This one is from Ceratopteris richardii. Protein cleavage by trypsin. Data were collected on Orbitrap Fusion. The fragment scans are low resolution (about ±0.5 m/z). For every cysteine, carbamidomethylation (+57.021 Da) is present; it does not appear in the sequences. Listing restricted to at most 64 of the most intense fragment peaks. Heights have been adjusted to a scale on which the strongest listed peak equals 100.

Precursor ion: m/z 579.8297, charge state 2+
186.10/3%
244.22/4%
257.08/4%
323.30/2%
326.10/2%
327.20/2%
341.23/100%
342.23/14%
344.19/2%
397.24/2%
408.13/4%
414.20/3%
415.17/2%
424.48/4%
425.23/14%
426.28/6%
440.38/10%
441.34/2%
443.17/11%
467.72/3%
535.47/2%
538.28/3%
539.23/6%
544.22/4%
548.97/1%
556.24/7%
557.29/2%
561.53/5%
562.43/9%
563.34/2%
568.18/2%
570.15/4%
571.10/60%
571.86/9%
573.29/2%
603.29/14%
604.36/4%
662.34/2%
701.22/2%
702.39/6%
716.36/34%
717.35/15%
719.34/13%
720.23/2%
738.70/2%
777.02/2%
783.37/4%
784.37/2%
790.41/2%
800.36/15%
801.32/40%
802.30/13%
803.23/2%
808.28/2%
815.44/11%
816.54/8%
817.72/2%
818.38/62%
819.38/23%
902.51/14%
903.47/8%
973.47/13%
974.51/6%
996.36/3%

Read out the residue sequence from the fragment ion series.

From precursor m/z 579.8297 and charge 2+, the neutral mass comes to 1157.645 Da.

The y series is read from the C-terminus and starts from water plus a proton (19.018):
y2 244.22: +225.20 = possibly K/Q + P
y3 341.23: +97.01 = P
y4 440.38: +99.15 = V
y5 603.29: +162.91 = Y
y6 716.36: +113.07 = L/I
y7 815.44: +99.08 = V
y8 902.51: +87.07 = S
y9 973.47: +70.96 = A
How far from the last y ion to MH+? 185.18 = possibly A + N, or G + K/Q

b series, N-terminal end first, starting from the mass of a proton (1.007):
b2 186.10: +185.09 = possibly A + N, or G + K/Q
b3 257.08: +70.98 = A
b4 344.19: +87.11 = S
b5 443.17: +98.98 = V
b6 556.24: +113.07 = L/I
b7 719.34: +163.10 = Y
b8 818.38: +99.04 = V
Remaining mass between the last b ion and MH+ - H2O: 322.26 = an unresolved gap

That gives [185.09 Da]ASVLYVP[225.20 Da]; these steps do not settle the rest. L = Leu or Ile.

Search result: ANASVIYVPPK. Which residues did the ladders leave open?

The gap of 185.09 is AN, calculated 185.080.
The gap of 225.20 is PK, calculated 225.148.
The whole peptide comes to 1157.644 Da, against 1157.645 measured.

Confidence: 99%
Marked peaks:
186.10  b2
244.22  y2
257.08  b3
326.10  b4-H2O
341.23  y3
344.19  b4
425.23  b5-H2O
440.38  y4
441.34  y4 iso1
443.17  b5
538.28  b6-H2O
539.23  b6-NH3
544.22  y10²⁺
556.24  b6
557.29  b6 iso1
571.10  parent-H2O²⁺
603.29  y5
604.36  y5 iso1
702.39  b7-NH3
716.36  y6
717.35  y6 iso1
719.34  b7
720.23  b7 iso1
790.41  a8
800.36  b8-H2O
801.32  b8-NH3
802.30  b8-NH3 iso1
815.44  y7
818.38  b8
819.38  b8 iso1
902.51  y8
903.47  y8 iso1
973.47  y9
974.51  y9 iso1